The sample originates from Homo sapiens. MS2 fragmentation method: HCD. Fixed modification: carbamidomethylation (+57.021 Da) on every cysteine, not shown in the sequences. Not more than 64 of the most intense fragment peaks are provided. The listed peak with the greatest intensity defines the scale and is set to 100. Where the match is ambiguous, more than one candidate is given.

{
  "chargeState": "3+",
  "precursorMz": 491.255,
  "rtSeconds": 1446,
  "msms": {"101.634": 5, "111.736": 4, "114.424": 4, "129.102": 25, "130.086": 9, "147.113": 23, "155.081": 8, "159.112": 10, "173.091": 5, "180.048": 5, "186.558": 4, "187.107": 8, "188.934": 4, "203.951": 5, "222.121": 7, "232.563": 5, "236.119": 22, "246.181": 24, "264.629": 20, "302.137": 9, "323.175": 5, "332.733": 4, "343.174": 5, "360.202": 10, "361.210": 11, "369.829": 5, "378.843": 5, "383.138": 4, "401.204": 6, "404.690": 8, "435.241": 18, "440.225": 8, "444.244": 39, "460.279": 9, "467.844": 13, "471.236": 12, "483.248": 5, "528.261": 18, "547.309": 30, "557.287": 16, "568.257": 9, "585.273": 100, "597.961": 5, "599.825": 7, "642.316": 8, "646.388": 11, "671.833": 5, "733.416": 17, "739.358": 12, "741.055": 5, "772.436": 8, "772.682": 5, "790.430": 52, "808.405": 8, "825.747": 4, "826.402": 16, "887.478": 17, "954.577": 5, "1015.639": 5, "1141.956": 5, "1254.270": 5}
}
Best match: REGQGGPGSVSVDVK (confident)
Calculated monoisotopic mass: 1470.7427 Da; Matched intensity: 71%; Bonds covered: 12 of 14; Protein: Synemin (SYNM, O15061); Residues: 973-987; Observed mass: 1470.743 Da; Residues the ladder does not order: R1-G3
Fragment ions: 129.102 -> y1-H2O, 130.086 -> y1-NH3, 147.113 -> y1, 155.081 -> internal-GP, 159.112 -> internal-SV-CO, 187.107 -> internal-SV, 236.119 -> b4^2, 246.181 -> y2, 264.629 -> b5^2, 302.137 -> internal-SVD, 343.174 -> b3, 361.210 -> y3, 401.204 -> internal-VSVD, 404.690 -> b9-H2O^2, 435.241 -> y9-H2O^2, 444.244 -> y9^2, 460.279 -> y4, 471.236 -> b4, 528.261 -> b5, 547.309 -> y5, 568.257 -> b6-NH3, 585.273 -> b6, 646.388 -> y6, 733.416 -> y7, 739.358 -> b8, 790.430 -> y8, 887.478 -> y9